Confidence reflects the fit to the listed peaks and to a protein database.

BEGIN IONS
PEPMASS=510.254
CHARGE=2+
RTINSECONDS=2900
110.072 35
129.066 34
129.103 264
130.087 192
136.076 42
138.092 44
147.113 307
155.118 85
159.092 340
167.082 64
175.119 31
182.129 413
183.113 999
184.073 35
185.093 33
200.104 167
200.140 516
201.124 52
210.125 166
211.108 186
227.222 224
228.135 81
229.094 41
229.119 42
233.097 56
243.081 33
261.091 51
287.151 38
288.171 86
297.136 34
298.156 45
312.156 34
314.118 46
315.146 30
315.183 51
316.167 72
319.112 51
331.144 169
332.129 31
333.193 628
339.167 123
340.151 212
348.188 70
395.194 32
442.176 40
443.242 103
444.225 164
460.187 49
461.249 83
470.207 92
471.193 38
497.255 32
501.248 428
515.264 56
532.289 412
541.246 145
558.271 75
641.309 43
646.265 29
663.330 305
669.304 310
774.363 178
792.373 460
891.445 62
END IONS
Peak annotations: 147.113 y1, 333.193 y2, 461.249 y3, 532.289 y4, 663.330 y5, 792.373 y6, 891.445 y7, 228.135 b2, 129.103 y1-18, 130.087 y1-17, 315.183 y2-18, 316.167 y2-17, 443.242 y3-18, 444.225 y3-17, 515.264 y4-17, 774.363 y6-18, 210.125 b2-18, 211.108 b2-17, 339.167 b3-18, 340.151 b3-17, 470.207 b4-18, 471.193 b4-17, 541.246 b5-18, 669.304 b6-18, 200.140 a2, 501.248 p-18^2, 200.104 AQ internal, 201.124 VE-28 internal, 229.119 VE internal, 233.097 EM-28 internal, 243.081 EM-18 internal, 261.091 EM internal, 287.151 QW-28 internal, 314.118 EMA-18 internal, 315.146 QW internal, 331.144 MAQ internal, 332.129 EMA internal, 460.187 EMAQ internal, 159.092 imm. W
Best match: QVEMAQWK (very strong, 99%)
Elemental formula: C45H70N12O13S
Matched intensity: 72%
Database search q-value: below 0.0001
From protein: Cytochrome c oxidase assembly factor 3 homolog, mitochondrial (coa3a, A8KB87)
Protein's organism: Danio rerio
Observed mass: 1018.493 Da
Stretches of unproven order: none

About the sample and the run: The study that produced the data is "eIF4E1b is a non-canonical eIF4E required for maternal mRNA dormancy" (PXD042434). Source organism: Danio rerio. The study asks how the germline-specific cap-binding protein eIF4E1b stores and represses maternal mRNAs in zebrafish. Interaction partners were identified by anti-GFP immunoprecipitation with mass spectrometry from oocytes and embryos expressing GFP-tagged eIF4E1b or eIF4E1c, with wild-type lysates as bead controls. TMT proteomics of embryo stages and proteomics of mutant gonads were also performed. Enzyme: trypsin. Fragmentation was done with HCD.